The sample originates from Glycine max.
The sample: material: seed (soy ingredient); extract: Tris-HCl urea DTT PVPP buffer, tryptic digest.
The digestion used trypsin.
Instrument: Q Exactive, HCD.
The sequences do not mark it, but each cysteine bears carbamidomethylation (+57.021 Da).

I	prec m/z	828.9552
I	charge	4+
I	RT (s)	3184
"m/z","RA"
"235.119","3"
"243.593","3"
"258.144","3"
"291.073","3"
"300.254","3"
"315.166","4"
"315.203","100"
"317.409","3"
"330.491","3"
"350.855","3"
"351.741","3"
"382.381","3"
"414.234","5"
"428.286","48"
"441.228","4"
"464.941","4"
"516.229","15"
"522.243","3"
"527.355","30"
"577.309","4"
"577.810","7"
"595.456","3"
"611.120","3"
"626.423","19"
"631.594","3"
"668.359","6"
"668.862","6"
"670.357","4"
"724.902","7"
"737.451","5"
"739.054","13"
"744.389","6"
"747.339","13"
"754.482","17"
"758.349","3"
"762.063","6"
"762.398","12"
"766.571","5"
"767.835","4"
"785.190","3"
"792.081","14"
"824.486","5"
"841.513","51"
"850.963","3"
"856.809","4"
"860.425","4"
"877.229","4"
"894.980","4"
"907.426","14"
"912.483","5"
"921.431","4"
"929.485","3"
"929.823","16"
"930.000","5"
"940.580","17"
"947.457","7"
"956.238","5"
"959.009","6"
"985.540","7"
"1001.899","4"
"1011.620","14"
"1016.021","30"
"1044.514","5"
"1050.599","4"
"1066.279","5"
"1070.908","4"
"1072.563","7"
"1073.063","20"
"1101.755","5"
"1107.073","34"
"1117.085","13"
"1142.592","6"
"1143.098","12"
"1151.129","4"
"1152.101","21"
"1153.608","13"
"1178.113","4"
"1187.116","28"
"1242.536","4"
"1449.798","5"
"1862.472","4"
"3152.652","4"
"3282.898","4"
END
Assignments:
315.20  y3
428.29  y4
527.36  y5
626.42  y6
754.48  y7
841.51  y8
940.58  y9
1011.62  y10
516.23  b5
1153.61  b11
577.31  b11(2+)
850.96  b16(2+)
930.00  b18(2+)
1016.02  b20(2+)
1072.56  b21(2+)
744.39  b22(3+)
1187.12  b24(2+)
929.49  b28(3+)
737.45  y7-NH3
824.49  y8-NH3
668.36  b13-H2O(2+)
724.90  b14-H2O(2+)
1107.07  b22-H2O(2+)
1142.59  b23-H2O(2+)
1178.11  b24-H2O(2+)
235.12  PH internal
258.14  AVS internal
315.17  VSQ internal
414.23  VSQV internal
668.86  b13-H2O(2+) iso1
1143.10  b23-H2O(2+) iso1
Hits:
* EDGTLKPVAIELSLPHSAGDLSAAVSQVVLPAK - fairly high
Modifications: none
Calculated monoisotopic mass: 3311.7977 Da
Mass error: -1.8 ppm
Bonds covered: 15 of 32
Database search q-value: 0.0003
Measured neutral mass: 3311.792 Da